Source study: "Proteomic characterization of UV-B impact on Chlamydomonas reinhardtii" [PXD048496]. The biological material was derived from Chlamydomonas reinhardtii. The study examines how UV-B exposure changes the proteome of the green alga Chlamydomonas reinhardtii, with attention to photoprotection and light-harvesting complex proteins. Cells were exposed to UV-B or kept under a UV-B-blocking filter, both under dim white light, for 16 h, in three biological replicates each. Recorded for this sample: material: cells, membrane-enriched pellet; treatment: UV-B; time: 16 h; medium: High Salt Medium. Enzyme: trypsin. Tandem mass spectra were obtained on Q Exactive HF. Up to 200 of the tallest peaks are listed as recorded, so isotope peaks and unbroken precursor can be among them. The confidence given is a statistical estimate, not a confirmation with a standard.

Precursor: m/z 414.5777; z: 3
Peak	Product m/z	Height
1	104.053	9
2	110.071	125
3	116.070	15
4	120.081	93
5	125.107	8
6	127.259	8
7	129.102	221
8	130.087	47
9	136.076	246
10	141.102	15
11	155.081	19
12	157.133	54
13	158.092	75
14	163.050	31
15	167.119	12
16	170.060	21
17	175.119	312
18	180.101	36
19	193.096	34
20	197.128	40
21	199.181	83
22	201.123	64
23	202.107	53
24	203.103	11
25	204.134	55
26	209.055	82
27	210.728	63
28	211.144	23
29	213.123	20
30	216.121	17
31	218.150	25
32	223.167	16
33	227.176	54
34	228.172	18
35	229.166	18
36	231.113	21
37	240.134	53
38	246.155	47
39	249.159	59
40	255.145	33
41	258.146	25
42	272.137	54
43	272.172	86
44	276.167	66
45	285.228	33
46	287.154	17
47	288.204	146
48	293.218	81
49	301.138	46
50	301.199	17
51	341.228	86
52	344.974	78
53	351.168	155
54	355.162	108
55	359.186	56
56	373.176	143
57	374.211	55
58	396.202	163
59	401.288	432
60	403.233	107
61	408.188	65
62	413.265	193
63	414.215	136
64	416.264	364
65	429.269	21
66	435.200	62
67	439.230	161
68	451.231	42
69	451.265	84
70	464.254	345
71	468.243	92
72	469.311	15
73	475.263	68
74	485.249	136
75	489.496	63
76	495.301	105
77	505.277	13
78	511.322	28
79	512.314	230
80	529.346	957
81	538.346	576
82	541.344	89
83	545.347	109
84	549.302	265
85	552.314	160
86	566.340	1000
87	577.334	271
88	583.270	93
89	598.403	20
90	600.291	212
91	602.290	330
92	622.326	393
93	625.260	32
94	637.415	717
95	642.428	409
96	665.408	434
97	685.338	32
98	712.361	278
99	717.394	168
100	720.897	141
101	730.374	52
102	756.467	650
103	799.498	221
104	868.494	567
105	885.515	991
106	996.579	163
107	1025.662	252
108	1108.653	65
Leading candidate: IDKENIQILR (firm)
Matched intensity: 34%
Bonds covered: 7 of 9
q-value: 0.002
Source protein: Uncharacterized protein (CHLRE_06g278225v5, A0A2K3DP68)
Position in protein: 117-126
Residues the ladder does not order: I1-K3
Peak labels:
* 175.119 = y(1)+
* 288.204 = y(2)+
* 401.288 = y(3)+
* 529.346 = y(4)+
* 642.428 = y(5)+
* 756.467 = y(6)+
* 885.515 = y(7)+
* 600.291 = b(5)+
* 158.092 = y(1)-NH3+
* 512.314 = y(4)-NH3+
* 868.494 = y(7)-NH3+
* 996.579 = y(8)-NH3+
* 468.243 = b(4)-H2O+
* 583.270 = b(5)-NH3+
* 201.123 = a(2)+
Another precursor seems to contribute: ALRPGAVILM(ox)GK (3+, m/z 414.58): y(2)+ 204.134, b(3)+ 341.228, y(3)+ 351.168, y(4)+ 464.254, b(5)+ 495.301, b(6)+ 566.340, y(5)+ 577.334, b(7)+ 665.408